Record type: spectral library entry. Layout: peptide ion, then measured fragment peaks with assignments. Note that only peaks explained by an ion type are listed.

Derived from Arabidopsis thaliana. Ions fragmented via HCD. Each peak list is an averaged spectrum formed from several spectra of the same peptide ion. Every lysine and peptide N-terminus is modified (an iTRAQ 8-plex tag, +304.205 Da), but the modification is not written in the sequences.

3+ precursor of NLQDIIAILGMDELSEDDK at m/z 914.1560
245.076 0.08 [internal-DE], 419.251 0.19 [b1], 451.313 0.18 [y1], 532.337 0.14 [b2], 566.341 0.08 [y2], 660.392 0.12 [b3], 775.421 1.00 [b4], 888.505 0.59 [b5],
897.441 0.08 [y5], 1001.588 0.19 [b6], 1072.628 0.28 [b7]
Confidence in the match: secure

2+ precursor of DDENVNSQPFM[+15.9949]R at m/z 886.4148
157.108 0.06 [y1-H2O], 158.092 0.16 [y1-NH3], 175.119 0.62 [y1], 258.156 0.13 [y2-CH4SO], 328.165 0.21 [internal-NVN], 359.119 0.07 [internal-DEN], 420.236 0.93 [b1], 502.276 0.65 [y4-CH4SO],
535.263 1.00 [b2], 549.250 0.05 [y4-NH3], 630.336 0.10 [y5-CH4SO], 636.310 0.10 [a3], 664.305 0.34 [b3], 717.366 0.21 [y6-CH4SO], 750.354 0.13 [a4], 778.348 0.88 [b4],
831.411 0.29 [y7-CH4SO], 849.423 0.22 [a5], 854.416 0.10 [parent-CH4SO++], 877.416 0.33 [b5], 930.475 0.14 [y8-CH4SO], 991.461 0.19 [b6], 1044.531 0.20 [y9-CH4SO], 1060.481 0.08 [b7-H2O],
1078.492 0.11 [b7], 1173.565 0.28 [y10-CH4SO], 1206.551 0.09 [b8], 1288.595 0.20 [y11-CH4SO]
Confidence in the match: secure

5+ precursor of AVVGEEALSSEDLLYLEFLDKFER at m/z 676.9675
102.054 0.34 [imm. E], 136.075 0.82 [imm. Y], 159.076 0.11 [internal-GE-CO], 175.071 0.07 [internal-SS], 175.118 0.21 [y1], 187.071 0.29 [internal-GE], 201.122 0.18 [internal-LS], 215.138 0.10 [internal-LE-CO],
217.083 0.14 [internal-SE], 229.119 0.07 [internal-DL], 243.134 0.14 [internal-LE], 245.076 0.08 [internal-ED], 249.159 0.34 [internal-LY-CO], 259.089 0.07 [internal-EE], 277.153 0.16 [internal-LY], 305.209 0.09 [whole tag],
314.099 0.09 [internal-SED-H2O], 316.114 0.14 [internal-GEE], 332.108 0.27 [internal-SED], 376.244 0.95 [b1], 419.139 0.13 [internal-SSED], 442.263 0.20 [y4++], 447.315 0.16 [a2], 451.231 0.07 [y3],
475.313 1.00 [b2], 556.323 0.10 [y6++], 574.380 0.55 [b3], 629.854 0.19 [y7++], 631.401 0.30 [b4], 750.919 0.14 [y9++], 760.446 0.37 [b5], 832.456 0.15 [y10++],
832.947 0.15 [y10++ 13C], 883.522 0.18 [y4], 889.490 0.41 [b6], 960.523 0.34 [b7], 998.561 0.08 [y5], 1073.604 0.09 [b8]
Confidence in the match: secure